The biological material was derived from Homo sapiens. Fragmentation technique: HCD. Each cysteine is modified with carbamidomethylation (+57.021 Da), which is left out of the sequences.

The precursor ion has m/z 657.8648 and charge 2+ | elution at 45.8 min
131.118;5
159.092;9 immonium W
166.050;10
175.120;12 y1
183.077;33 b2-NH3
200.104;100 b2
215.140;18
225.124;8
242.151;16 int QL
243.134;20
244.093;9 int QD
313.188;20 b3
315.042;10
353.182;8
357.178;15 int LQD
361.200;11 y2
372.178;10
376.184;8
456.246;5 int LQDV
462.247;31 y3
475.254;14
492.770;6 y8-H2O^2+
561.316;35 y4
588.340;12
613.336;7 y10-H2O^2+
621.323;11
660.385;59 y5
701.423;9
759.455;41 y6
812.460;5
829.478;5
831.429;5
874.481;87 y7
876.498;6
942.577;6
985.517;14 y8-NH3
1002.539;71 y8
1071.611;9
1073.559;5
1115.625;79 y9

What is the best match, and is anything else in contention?
AQLQDVVVTWR - firm, 99%

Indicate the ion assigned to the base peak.
You are looking at b2 at m/z 200.104, which corresponds to the first 2 residues (AQ), charge 1+.

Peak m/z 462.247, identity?
m/z 462.247 is assigned as y3, that is, the last 3 residues (TWR), charge 1+.

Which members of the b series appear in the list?
b2 and b3.

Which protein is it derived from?
Immunoglobulin-like domain-containing receptor 1 (ILDR1, Q86SU0), residues 51 to 61.